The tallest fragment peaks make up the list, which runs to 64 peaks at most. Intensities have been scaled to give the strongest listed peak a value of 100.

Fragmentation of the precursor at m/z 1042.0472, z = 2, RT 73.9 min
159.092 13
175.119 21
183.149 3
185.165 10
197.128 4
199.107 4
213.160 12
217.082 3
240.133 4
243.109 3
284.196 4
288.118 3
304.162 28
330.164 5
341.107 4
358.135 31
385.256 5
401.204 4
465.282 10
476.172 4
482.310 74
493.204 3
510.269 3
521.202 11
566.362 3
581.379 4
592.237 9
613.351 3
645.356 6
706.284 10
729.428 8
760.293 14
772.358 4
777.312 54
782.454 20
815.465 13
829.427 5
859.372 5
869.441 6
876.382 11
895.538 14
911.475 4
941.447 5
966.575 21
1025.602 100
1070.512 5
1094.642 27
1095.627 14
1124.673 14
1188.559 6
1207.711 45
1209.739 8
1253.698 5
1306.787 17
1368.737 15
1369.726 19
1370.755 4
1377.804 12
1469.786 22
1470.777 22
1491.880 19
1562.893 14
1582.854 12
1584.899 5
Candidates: {"(+57.02)-ANDYANAVLQALSNVPPLR": "70%"}
Measured neutral mass: 2082.080 Da
Annotated peaks: y1 175.119 | y3 385.256 | y4 482.310 | y5 581.379 | y7 782.454 | y8 895.538 | y9 966.575 | y10 1094.642 | y11 1207.711 | y12 1306.787 | y13 1377.804 | y14 1491.880 | y15 1562.893 | b2 243.109 | b3 358.135 | b4 521.202 | b5 592.237 | b6 706.284 | b7 777.312 | b8 876.382 | b11 1188.559 | y4-NH3 465.282 | b3-NH3 341.107 | b7-NH3 760.293 | b8-NH3 859.372 | a4 493.204 | int(VL-CO) 185.165 | int(VP) 197.128 | int(VL) 213.160 | int(AVL) 284.196

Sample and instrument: Sampled organism(s): Homo sapiens. Recorded for this sample: strain: HEK293T; material: cells; treatment: paclitaxel (mitotic arrest); time: mitosis; medium: DMEM with 10% fetal bovine serum; extract: anti-FLAG immunoprecipitation, in-gel digest. The peptides come from proteins digested with trypsin. Spectra were recorded on Q Exactive HF using HCD fragmentation.